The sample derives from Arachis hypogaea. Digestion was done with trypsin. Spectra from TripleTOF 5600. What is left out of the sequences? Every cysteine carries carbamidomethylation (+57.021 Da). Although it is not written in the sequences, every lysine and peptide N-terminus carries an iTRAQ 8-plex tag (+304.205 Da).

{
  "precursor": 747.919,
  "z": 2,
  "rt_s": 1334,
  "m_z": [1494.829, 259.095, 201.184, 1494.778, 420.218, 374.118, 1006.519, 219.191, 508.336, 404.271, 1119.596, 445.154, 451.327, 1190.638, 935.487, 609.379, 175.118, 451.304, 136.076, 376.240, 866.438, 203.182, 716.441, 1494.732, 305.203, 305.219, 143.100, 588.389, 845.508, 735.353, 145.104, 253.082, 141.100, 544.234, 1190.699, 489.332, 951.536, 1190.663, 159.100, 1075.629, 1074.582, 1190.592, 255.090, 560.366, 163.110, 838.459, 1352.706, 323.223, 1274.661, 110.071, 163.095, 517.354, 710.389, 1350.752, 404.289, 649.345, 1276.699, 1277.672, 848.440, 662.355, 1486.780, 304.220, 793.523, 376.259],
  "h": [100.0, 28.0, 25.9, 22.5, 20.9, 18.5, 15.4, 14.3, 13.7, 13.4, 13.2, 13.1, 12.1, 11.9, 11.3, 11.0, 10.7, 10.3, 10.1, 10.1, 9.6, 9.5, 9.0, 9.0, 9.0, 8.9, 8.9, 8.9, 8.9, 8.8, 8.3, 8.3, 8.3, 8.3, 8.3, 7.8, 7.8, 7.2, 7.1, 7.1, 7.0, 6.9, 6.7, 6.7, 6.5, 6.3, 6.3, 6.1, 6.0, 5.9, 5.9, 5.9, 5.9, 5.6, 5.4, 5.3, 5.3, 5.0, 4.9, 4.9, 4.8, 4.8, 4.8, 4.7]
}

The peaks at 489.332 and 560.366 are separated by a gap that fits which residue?
Between the peaks lies a gap of 71.034, matching alanine (A), for which the residue mass is 71.037.

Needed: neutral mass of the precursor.
Evaluating 2 × (m/z − 1.00728) gives 1493.823 Da.

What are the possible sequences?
{"ALASISLDSSAR": "99%"}

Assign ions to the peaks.
175.12: y1
420.22: y4
489.33: b2
560.37: b3
735.35: y7
848.44: y8
935.49: y9
1006.52: y10
1075.63: b8
1119.60: y11
1494.83: p

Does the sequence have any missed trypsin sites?
None.

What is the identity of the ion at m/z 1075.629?
m/z 1075.629 is identified as b8, representing the first 8 residues (ALASISLD), charge 1+.

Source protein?
Uncharacterized protein (Ahy_B04g070825, A0A444ZJ64), residues 352 to 363.